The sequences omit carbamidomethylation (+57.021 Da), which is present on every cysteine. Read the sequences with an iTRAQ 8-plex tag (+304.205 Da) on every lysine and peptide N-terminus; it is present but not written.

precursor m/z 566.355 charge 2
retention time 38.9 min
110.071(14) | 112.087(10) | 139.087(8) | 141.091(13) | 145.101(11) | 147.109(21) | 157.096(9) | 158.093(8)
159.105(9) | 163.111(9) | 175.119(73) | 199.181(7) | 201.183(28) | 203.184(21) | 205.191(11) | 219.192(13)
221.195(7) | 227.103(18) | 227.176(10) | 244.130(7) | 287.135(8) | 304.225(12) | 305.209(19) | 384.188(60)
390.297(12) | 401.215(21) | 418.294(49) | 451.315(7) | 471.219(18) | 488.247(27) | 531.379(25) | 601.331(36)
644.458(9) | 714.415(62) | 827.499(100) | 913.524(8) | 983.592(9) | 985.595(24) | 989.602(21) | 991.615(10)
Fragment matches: {"175.119": "y1", "401.215": "y3", "488.247": "y4", "601.331": "y5", "714.415": "y6", "418.294": "b1", "531.379": "b2", "158.093": "y1-NH3", "287.135": "y2-NH3", "384.188": "y3-NH3", "471.219": "y4-NH3", "390.297": "a1", "199.181": "int LL-CO", "227.103": "int PE", "227.176": "int LL", "112.087": "R-NH3 immonium"}
Peptide matches:
1) ILLSPER (good)
2) LLLSPER (speculative)
Calculated mass: 1130.6966 Da; Intensity explained: 53%; Cleavages seen: 5 of 6; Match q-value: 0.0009

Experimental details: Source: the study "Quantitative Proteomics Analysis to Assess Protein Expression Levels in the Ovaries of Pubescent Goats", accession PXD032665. The sample is from Capra hircus. Sample details: strain: Anhui white goat; material: ovary; itraq mix: prepubertal and pubertal ovaries. Protease: trypsin. Source instrument: Q Exactive HF.